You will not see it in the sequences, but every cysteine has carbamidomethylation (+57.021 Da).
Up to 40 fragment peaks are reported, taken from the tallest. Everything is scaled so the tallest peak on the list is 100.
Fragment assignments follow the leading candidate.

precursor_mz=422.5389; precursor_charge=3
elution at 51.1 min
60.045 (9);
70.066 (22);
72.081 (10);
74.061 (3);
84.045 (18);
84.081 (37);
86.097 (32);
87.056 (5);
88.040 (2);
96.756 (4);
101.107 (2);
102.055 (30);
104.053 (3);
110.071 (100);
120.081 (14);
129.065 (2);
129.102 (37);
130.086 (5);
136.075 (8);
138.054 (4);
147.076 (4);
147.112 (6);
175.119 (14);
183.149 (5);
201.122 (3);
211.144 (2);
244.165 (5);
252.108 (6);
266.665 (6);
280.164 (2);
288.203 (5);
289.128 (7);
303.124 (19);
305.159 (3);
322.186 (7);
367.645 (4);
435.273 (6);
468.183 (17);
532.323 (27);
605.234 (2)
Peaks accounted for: y1 = 175.119, y2 = 322.186, y3 = 435.273, y4 = 532.323, y4^2 = 266.665, b2 = 252.108, b4 = 468.183, b5^2 = 303.124, b6^2 = 367.645, y2-NH3 = 305.159, internal PL-CO = 183.149, internal PL = 211.144, P immonium = 70.066, T immonium = 74.061, E-H2O immonium = 84.045, L/I immonium = 86.097, N immonium = 87.056, D immonium = 88.040, E immonium = 102.055, H immonium = 110.071, F immonium = 120.081
Plausible peptides: {"HNTDHEPLFR": 0.99}
Chemical formula: C55H80N18O17
Backbone bonds with an ion: 7 of 9

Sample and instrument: The sample is from Trichoplax sp. H2. Conditions of this sample: material: whole animals. The peptides come from proteins digested with trypsin. Instrument used: Q Exactive. Fragmentation used: HCD.